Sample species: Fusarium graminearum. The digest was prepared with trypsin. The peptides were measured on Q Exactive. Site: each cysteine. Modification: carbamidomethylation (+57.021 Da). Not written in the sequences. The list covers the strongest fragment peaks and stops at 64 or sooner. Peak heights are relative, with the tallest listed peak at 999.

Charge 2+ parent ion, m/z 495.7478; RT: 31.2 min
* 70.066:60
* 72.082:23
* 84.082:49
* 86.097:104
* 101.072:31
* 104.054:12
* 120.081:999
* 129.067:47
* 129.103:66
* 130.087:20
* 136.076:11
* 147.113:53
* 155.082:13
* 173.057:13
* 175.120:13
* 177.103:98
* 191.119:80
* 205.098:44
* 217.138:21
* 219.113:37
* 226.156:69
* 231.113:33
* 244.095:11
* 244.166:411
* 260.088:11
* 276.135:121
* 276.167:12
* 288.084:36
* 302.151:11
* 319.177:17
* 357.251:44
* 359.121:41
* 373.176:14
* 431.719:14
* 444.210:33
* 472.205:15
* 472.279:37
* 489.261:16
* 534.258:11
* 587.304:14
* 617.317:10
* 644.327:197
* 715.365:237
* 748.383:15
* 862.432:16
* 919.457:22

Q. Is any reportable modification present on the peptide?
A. Nope.

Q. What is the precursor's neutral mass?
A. Neutral mass = 2 × (m/z − 1.00728) = 989.481 Da.

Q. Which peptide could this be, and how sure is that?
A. AGFAGDDLPK
How sure: 0.99
Competing matches: n/a

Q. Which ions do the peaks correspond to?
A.
70.066	imm(P)
84.082	imm(K-NH3)
86.097	imm(L/I)
101.072	a2
120.081	imm(F)
129.067	b2
129.103	y1-H2O
130.087	y1-NH3
147.113	y1
173.057	internal-GD
177.103	internal-GF-CO
191.119	internal-FA-CO
205.098	internal-GF
219.113	internal-FA
226.156	y2-H2O
244.095	internal-AGD
244.166	y2
276.135	b3
288.084	internal-GDD
357.251	y3
359.121	internal-AGDD
431.719	y8²⁺
472.279	y4
587.304	y5
644.327	y6
715.365	y7
862.432	y8
919.457	y9

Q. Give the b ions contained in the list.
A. b2 and b3.

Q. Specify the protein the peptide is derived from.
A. Actin-like protein (FUG_LOCUS318386, A0A4E9DK43, Gibberella zeae), residues 21 to 30.